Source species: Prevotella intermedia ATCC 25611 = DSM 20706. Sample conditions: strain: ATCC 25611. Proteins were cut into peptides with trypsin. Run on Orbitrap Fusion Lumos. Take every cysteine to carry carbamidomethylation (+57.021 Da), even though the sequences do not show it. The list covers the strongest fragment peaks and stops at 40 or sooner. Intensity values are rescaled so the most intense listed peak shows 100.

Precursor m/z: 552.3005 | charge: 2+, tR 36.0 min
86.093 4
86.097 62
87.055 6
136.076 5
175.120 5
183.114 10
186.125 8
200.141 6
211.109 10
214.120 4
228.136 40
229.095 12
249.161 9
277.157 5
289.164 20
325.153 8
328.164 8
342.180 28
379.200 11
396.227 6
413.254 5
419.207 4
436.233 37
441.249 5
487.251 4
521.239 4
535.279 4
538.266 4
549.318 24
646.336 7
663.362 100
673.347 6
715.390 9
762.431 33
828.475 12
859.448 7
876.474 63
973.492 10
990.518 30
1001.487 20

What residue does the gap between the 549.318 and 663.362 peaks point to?
Between the peaks lies a gap of 114.044, matching asparagine (N), for which the residue mass is 114.043.

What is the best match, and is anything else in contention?
INNVNLFGGR, 99%

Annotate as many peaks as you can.
175.120 is y1 | 289.164 is y3 | 436.233 is y4 | 549.318 is y5 | 663.362 is y6 | 762.431 is y7 | 876.474 is y8 | 990.518 is y9 | 228.136 is b2 | 342.180 is b3 | 441.249 is b4 | 419.207 is y4-NH3 | 646.336 is y6-NH3 | 859.448 is y8-NH3 | 973.492 is y9-NH3 | 487.251 is y9-NH3++ | 211.109 is b2-NH3 | 325.153 is b3-NH3 | 538.266 is b5-NH3 | 200.141 is a2 | 413.254 is a4 | 186.125 is internal NV-CO | 214.120 is internal NV | 229.095 is internal NN | 328.164 is internal NNV | 86.097 is immonium L/I | 87.055 is immonium N

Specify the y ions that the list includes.
y1, y3, y4, y5, y6, y7, y8 and y9.

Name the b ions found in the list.
b2, b3 and b4.